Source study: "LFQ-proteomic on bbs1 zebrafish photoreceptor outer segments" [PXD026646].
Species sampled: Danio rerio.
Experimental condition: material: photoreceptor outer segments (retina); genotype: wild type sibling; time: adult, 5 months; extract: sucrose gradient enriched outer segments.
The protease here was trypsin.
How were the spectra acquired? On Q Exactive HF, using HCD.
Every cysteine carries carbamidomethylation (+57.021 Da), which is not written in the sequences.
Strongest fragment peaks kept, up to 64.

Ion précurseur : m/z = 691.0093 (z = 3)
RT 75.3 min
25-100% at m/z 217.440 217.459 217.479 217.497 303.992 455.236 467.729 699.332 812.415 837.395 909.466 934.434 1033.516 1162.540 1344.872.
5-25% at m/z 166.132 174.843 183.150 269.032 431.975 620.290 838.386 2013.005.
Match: GLLWHDDPVEPITNSSYK - 0.90
Theoretical neutral mass: 2070.0058 Da | Intensity explained: 48% | Bond coverage: 6 of 17 | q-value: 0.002 | Protein match: Si:dkey-276j7.1 (si:dkey-276j7.1, E7FD23) | Neutral mass: 2070.006 Da | Order not shown by the fragments: G1-D7, T13-K18
Fragment matches:
ion	m/z
y8	909.466
y8++	455.236
y6	699.332
b7	837.395
b9	1033.516
b8++	467.729
b8	934.434
b10	1162.540
y7	812.415